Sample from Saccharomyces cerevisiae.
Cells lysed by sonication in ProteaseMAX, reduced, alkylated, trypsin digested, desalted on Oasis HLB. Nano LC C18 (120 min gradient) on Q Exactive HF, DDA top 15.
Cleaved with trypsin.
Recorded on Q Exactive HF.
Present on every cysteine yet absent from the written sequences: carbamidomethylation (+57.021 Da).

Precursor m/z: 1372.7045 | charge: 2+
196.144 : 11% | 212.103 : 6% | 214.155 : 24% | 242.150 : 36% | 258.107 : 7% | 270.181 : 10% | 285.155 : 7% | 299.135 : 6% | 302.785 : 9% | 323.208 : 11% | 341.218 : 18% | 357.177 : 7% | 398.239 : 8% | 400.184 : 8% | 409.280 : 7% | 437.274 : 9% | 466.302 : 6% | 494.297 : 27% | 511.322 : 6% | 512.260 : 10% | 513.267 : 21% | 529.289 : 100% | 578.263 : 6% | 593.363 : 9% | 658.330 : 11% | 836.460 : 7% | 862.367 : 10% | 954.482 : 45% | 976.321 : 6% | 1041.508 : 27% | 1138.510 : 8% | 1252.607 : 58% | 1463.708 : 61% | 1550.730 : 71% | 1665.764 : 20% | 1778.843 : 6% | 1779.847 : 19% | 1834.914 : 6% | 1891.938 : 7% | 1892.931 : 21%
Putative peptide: QIVLGVQDLLDSPNPNSPAQEPAWR
How sure: secure
Other contenders: none
PTMs: none
Molecular formula: C121H190N34O39
Intensity explained: 83%
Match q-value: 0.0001
Protein match: SUMO-conjugating enzyme UBC9 (UBC9, P50623)
Protein positions: 111-135
Organism: Saccharomyces cerevisiae
Residues the ladder does not order: Q1-I2, L4-G5, V6-D8, P13-N14, P15-N16, P18-Q20, P22-R25
Labelled peaks: 212.10 [int. PN], 214.16 [a2], 242.15 [b2], 258.11 [int. QE], 270.18 [int. VLG], 285.16 [int. GVQ], 299.14 [int. SPN], 323.21 [b3-H2O], 341.22 [b3], 357.18 [int. QDL], 398.24 [int. LGVQ], 400.18 [int. GVQD], 437.27 [b4-NH3], 494.30 [b5-NH3], 511.32 [b5], 512.26 [y4-NH3], 529.29 [y4], 593.36 [b6-NH3], 658.33 [y5], 836.46 [b8-NH3], 954.48 [y8], 1041.51 [y9], 1252.61 [y11], 1463.71 [y13], 1550.73 [y14], 1665.76 [y15], 1778.84 [y16], 1891.94 [y17]